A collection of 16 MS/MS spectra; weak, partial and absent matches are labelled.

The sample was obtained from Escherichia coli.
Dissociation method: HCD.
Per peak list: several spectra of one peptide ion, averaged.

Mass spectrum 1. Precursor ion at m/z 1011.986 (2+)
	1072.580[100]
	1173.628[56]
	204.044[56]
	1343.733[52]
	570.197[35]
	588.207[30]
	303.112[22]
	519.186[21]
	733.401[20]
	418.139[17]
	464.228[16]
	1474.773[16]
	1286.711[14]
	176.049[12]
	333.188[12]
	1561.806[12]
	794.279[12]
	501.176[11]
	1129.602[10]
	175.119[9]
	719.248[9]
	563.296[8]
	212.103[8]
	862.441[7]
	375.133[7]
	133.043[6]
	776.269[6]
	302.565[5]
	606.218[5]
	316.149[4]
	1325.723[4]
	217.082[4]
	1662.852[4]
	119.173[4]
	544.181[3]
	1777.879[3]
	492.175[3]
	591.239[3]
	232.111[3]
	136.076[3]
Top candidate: [Carbamyl]-CVDTSMGLTPLEGLVMGTR, secure, 99%
Bonds covered: 14 of 18
Annotated peaks: 175.119 is y1 | 217.082 is int(DT) | 316.149 is int(VDT) | 333.188 is y3 | 464.228 is y4 | 563.296 is y5 | 719.248 is b7-18 | 733.401 is y7 | 862.441 is y8 | 1072.580 is y10 | 1173.628 is y11 | 1286.711 is y12 | 1325.723 is y13-18 | 1343.733 is y13 | 1474.773 is y14 | 1561.806 is y15 | 1662.852 is y16 | 1777.879 is y17

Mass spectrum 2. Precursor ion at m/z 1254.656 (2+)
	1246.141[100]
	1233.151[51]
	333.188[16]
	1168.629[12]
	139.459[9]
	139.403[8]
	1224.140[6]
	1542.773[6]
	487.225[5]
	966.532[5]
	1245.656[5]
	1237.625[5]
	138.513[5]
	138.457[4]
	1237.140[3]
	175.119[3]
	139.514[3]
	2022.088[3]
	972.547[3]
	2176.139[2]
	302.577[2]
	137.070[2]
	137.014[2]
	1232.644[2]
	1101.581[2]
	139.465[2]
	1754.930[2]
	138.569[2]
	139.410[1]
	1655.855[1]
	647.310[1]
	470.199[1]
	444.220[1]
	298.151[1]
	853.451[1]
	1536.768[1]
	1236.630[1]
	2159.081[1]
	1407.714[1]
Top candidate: EGT[Carbamyl]RPAVVIPTNEELVIAQDASR, probable, 90%
Bonds covered: 9 of 22
Annotated peaks: 175.119 is y1 | 333.188 is y3 | 470.199 is b4-17 | 487.225 is b4 | 647.310 is y6 | 853.451 is b8 | 966.532 is b9 | 972.547 is y9 | 1101.581 is y10 | 1245.656 is parent-18^2+ | 1246.141 is parent-17^2+ | 1407.714 is b13 | 1536.768 is b14 | 1542.773 is y14 | 1655.855 is y15 | 1754.930 is y16 | 2022.088 is y19 | 2159.081 is b20-17 | 2176.139 is b20

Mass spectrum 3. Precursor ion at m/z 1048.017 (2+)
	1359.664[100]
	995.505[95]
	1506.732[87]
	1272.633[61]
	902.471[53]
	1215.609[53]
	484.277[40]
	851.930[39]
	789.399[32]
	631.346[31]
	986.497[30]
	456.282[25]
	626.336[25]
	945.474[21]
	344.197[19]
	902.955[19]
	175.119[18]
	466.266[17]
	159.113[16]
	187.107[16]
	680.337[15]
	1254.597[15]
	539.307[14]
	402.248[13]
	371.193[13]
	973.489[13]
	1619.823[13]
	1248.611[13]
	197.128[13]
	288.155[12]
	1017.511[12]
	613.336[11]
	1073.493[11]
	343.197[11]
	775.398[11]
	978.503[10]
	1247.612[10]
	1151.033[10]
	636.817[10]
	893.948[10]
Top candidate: SVMT[Carbamidomethyl]LFSGPTDIYSHQVR, secure, 99%
Bonds covered: 12 of 17
Annotated peaks: 159.113 is a2 | 175.119 is y1 | 187.107 is b2 | 402.248 is y3 | 539.307 is y4 | 626.336 is y5 | 636.817 is y11^2+ | 680.337 is y12^2+ | 789.399 is y6 | 1017.511 is y8 | 1215.609 is y10 | 1272.633 is y11 | 1359.664 is y12 | 1506.732 is y13 | 1619.823 is y14

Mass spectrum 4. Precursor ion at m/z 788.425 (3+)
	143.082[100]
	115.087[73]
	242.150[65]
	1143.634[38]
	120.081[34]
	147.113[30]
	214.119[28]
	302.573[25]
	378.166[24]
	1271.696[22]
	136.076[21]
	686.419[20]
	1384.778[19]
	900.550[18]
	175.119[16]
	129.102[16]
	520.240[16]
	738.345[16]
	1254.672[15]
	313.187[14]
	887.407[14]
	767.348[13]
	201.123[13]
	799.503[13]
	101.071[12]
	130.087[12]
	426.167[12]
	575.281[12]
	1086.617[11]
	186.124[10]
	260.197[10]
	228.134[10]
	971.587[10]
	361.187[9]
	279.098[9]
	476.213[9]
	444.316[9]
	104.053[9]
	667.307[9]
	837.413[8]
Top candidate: [Carbamyl]-VVYDFVNVIQGDATLNQALIK, secure, 99%
Bonds covered: 15 of 20
Annotated peaks: 101.071 is Q immonium | 115.087 is a1 | 120.081 is F immonium | 129.102 is y1-18 | 130.087 is y1-17 | 136.076 is Y immonium | 143.082 is b1 | 147.113 is y1 | 186.124 is int(VN-28) | 214.119 is int(VN) | 228.134 is int(LN) | 242.150 is b2 | 260.197 is y2 | 279.098 is int(YD) | 313.187 is int(VNV) | 361.187 is int(FVN) | 378.166 is int(VYD) | 426.167 is int(YDF) | 444.316 is y4 | 476.213 is int(DFVN) | 520.240 is b4 | 667.307 is b5 | 686.419 is y6 | 799.503 is y7 | 900.550 is y8 | 971.587 is y9 | 1086.617 is y10 | 1143.634 is y11 | 1254.672 is y12-17 | 1271.696 is y12 | 1384.778 is y13

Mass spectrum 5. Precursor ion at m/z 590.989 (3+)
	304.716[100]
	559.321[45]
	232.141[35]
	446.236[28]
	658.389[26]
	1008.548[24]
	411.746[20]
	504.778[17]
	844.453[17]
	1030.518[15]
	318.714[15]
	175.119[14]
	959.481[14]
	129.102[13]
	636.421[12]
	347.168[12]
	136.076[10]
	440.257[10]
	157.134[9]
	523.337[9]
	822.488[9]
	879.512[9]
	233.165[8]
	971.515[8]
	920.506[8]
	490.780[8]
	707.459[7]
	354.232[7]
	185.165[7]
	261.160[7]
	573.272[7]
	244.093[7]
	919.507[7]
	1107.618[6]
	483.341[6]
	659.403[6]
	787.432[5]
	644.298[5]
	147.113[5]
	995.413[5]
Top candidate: RLIM[Carbamidomethyl]GLADGEVLVDGR, uncertain, 60% or [Carbamidomethyl]-RLIMGLADGEVLVDGR, uncertain, 40%
Annotated peaks (first sequence): 175.119 is y1 | 232.141 is y2 | 244.093 is int(ADG) | 347.168 is y3 | 446.236 is y4 | 559.321 is y5 | 658.389 is y6 | 659.403 is y6 isotope | 787.432 is y7 | 844.453 is y8 | 959.481 is y9 | 1030.518 is y10

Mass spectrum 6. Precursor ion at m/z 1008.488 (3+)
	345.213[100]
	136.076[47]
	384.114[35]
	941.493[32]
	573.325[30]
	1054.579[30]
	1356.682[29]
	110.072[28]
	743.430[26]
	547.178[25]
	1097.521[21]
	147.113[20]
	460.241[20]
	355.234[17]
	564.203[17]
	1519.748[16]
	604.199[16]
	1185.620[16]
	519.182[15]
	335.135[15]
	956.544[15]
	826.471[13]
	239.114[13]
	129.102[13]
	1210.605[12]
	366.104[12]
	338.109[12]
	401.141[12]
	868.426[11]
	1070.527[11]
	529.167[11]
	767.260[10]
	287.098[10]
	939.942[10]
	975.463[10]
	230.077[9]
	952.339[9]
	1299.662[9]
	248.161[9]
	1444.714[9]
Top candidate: HTMSTILHEQGFNSAWIEMQLAHVDK, uncertain, 60% or something unlisted, uncertain, 40%
Annotated peaks: 110.072 is H immonium | 129.102 is y1-18 | 147.113 is y1 | 239.114 is b2 | 941.493 is y8 | 1070.527 is y9

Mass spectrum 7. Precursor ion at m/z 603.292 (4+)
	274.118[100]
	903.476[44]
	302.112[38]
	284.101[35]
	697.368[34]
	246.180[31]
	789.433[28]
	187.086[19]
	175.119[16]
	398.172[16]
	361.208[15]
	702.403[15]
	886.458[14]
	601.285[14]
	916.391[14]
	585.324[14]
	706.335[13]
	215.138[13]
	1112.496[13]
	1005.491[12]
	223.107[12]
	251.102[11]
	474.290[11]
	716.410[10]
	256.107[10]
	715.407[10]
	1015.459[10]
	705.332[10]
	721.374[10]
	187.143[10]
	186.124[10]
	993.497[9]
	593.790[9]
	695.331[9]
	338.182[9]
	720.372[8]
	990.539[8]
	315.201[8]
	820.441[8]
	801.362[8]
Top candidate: LEYRGYDSAGLAVVDAEGHMTR, probable, 90%
Bonds covered: 6 of 21
Annotated peaks: 175.119 is y1 | 215.138 is a2 | 601.285 is y5 | 801.362 is y7 | 916.391 is y8 | 1015.459 is y9 | 1112.496 is b10

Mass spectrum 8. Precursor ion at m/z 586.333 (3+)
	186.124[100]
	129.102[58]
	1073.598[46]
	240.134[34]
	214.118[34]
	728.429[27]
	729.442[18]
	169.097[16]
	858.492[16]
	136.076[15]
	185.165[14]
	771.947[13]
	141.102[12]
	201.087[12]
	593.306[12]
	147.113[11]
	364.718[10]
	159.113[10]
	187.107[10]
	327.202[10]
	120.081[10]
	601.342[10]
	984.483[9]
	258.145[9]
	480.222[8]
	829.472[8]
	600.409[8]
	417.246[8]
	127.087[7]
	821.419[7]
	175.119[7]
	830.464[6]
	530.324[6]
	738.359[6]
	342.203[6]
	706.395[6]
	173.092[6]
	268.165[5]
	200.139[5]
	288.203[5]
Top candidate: N[Deamidated]VLVEKPFTPTIAQAK, uncertain, 50% or N[Deamidated]VLVEKPFTPTLAQAK, uncertain, 50%
Annotated peaks (first sequence): 120.081 is F immonium | 129.102 is y1-18 | 147.113 is y1 | 187.107 is a2 | 200.139 is y2-18 | 342.203 is int(LVE) | 364.718 is y7^2+ | 417.246 is y4 | 530.324 is y5 | 706.395 is b13^2+ | 728.429 is y7 | 729.442 is y7 isotope | 771.947 is y14^2+ | 829.472 is y8 | 830.464 is y8 isotope | 1073.598 is y10

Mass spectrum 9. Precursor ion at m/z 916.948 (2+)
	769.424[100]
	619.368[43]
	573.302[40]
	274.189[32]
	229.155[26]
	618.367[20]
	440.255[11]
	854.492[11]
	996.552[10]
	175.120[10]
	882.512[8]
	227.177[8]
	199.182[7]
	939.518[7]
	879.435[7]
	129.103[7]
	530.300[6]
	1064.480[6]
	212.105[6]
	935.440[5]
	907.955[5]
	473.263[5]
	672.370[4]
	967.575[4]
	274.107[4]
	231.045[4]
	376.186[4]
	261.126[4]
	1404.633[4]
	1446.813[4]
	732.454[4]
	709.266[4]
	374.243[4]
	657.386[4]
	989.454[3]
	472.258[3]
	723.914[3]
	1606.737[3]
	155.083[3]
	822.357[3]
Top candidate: LLTTC[Glutathione]NIPVPSDVR, secure, 99%
Bonds covered: 9 of 13
Annotated peaks: 175.120 is y1 | 199.182 is a2 | 227.177 is b2 | 274.189 is y2 | 573.302 is y5 | 672.370 is y6 | 769.424 is y7 | 882.512 is y8 | 907.955 is parent-18^2+ | 996.552 is y9 | 1064.480 is b7 | 1404.633 is y10 | 1606.737 is y12

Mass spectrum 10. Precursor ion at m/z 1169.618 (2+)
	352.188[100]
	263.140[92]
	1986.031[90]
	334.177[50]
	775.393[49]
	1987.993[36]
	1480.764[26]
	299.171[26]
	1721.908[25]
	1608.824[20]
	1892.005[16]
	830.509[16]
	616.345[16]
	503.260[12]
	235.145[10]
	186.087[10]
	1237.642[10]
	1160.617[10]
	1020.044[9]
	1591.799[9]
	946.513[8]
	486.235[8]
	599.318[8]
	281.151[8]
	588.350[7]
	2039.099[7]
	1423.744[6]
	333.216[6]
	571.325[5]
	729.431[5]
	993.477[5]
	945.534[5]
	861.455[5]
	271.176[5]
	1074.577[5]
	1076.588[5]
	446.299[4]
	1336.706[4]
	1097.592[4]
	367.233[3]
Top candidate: N[Deamidated]ALFGIIQGSVYEDLRDISVK, favoured, 80% or NALFGIIQ[Deamidated]GSVYEDLRDISVK, outside chance, 15%
Annotated peaks (first sequence): 299.171 is int(IQG) | 333.216 is y3 | 446.299 is y4 | 486.235 is b5-18 | 599.318 is b6-18 | 830.509 is y7 | 861.455 is y15^2+ | 945.534 is y8 | 946.513 is y17^2+ | 1020.044 is y18^2+ | 1074.577 is y9 | 1076.588 is y19^2+ | 1160.617 is parent-18^2+ | 1237.642 is y10 | 1336.706 is y11 | 1423.744 is y12 | 1480.764 is y13 | 1591.799 is y14-17 | 1608.824 is y14 | 1721.908 is y15 | 1892.005 is y17 | 1987.993 is b18-18 | 2039.099 is y18

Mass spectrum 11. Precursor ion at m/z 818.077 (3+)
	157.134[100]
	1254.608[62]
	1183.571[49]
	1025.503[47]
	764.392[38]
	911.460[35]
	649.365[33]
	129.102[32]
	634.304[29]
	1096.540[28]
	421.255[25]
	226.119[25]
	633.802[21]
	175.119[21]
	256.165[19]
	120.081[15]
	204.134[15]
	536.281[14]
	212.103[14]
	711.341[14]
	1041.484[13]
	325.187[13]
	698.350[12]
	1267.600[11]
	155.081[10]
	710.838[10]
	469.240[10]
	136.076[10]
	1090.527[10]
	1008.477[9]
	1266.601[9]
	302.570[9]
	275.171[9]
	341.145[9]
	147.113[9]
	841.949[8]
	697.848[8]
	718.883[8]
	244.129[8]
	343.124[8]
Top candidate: PDILSAC[Carbamidomethyl]EKAIASANFDLDFVR, probable, 90%
Bonds covered: 10 of 21
Annotated peaks: 120.081 is F immonium | 175.119 is y1 | 256.165 is int(AIA) | 325.187 is y5^2+ | 421.255 is y3 | 536.281 is y4 | 649.365 is y5 | 764.392 is y6 | 911.460 is y7 | 1008.477 is y8-17 | 1025.503 is y8 | 1096.540 is y9 | 1183.571 is y10 | 1254.608 is y11

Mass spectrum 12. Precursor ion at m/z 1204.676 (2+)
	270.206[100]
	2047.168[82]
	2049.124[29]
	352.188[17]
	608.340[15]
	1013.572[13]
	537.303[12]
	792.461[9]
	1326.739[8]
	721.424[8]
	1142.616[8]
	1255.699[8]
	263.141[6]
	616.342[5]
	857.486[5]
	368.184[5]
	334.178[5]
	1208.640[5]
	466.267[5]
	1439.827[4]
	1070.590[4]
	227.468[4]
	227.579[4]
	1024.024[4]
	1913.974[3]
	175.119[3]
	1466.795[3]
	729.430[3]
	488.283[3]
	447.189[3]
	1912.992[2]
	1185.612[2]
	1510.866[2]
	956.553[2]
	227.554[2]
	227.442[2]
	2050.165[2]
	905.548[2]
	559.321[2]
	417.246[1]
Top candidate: MGRQLIQAALALEGVQLGAALER, secure, 99%
Bonds covered: 14 of 22
Annotated peaks: 175.119 is y1 | 417.246 is y3 | 488.283 is y4 | 559.321 is y5 | 616.342 is y6 | 729.430 is y7 | 857.486 is y8 | 956.553 is y9 | 1013.572 is y10 | 1142.616 is y11 | 1255.699 is y12 | 1326.739 is y13 | 1439.827 is y14 | 1510.866 is y15 | 2047.168 is y20-17

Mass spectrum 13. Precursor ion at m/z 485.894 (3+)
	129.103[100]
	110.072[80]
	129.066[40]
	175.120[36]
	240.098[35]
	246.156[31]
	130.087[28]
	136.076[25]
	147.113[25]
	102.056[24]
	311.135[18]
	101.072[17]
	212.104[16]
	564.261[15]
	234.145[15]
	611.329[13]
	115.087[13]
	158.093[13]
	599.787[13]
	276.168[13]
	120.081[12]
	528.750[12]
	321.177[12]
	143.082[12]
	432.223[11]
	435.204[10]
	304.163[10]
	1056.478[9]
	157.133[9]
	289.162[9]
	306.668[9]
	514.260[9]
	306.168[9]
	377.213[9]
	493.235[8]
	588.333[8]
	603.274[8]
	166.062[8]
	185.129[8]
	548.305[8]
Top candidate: EQAAAQESANLSSK with a sodium ion in place of a proton (+21.982 Da); the site is not settled, probable, 90%
Annotated peaks: 101.072 is Q immonium | 102.056 is a1 | 240.098 is b2-18 | 311.135 is b3-18 | 321.177 is y6^2+ | 493.235 is y9^2+ | 528.750 is y10^2+ | 564.261 is y11^2+ | 599.787 is y12^2+ | 1056.478 is y10

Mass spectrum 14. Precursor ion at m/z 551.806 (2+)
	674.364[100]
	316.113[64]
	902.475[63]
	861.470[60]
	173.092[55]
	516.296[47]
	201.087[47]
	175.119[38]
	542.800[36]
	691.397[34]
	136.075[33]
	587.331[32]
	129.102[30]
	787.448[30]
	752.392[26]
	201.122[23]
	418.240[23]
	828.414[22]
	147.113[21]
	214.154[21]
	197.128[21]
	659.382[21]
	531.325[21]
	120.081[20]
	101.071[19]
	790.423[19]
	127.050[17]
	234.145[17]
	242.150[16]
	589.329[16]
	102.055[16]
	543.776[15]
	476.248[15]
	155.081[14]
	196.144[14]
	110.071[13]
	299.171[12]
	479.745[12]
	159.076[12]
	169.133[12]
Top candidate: QLAMQLGVSR, secure, 99%
Bonds covered: 6 of 9
Annotated peaks: 101.071 is a1 | 175.119 is y1 | 214.154 is a2 | 242.150 is b2 | 299.171 is int(QLG) | 418.240 is y4 | 531.325 is y5 | 542.800 is parent-18^2+ | 659.382 is y6 | 790.423 is y7

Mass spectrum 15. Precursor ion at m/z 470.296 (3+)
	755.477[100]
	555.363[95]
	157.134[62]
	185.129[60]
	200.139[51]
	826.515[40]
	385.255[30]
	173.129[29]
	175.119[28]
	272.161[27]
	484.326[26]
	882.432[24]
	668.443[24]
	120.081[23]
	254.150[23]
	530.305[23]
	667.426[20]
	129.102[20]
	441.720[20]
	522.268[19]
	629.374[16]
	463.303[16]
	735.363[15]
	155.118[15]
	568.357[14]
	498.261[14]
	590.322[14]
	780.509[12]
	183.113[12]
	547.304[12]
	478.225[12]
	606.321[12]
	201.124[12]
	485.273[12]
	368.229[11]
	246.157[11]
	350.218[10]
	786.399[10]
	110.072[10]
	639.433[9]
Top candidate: RQLLGVLVVQQR, probable, 90%
Bonds covered: 5 of 11
Annotated peaks: 175.119 is y1 | 530.305 is y4 | 568.357 is b5 | 629.374 is y5 | 639.433 is a6 | 667.426 is b6 | 780.509 is b7

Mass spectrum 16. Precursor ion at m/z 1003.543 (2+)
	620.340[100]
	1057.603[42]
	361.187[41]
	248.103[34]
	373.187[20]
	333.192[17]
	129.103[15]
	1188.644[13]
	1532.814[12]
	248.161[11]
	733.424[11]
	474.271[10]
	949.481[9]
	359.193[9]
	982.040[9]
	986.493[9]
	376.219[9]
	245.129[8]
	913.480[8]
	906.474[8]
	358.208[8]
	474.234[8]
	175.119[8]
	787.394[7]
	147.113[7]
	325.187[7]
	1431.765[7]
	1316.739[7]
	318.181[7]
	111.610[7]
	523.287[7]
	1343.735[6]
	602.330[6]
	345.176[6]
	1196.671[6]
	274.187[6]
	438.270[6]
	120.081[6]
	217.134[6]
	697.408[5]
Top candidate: [Carbamyl]-FGLLTDKMPNLLPFQTK, secure, 99%
Bonds covered: 13 of 16
Annotated peaks: 120.081 is F immonium | 129.103 is y1-18 | 147.113 is y1 | 217.134 is int(PF-28) | 245.129 is int(PF) | 248.103 is b2 | 248.161 is y2 | 325.187 is int(PNL) | 333.192 is a3 | 345.176 is int(TDK) | 358.208 is y3-18 | 359.193 is y3-17 | 361.187 is b3 | 373.187 is int(PFQ) | 376.219 is y3 | 438.270 is int(PNLL) | 474.234 is int(PFQT) | 474.271 is b4 | 523.287 is y4 | 602.330 is y5-18 | 620.340 is y5 | 733.424 is y6 | 949.481 is b8 | 1057.603 is y9 | 1188.644 is y10 | 1316.739 is y11 | 1431.765 is y12 | 1532.814 is y13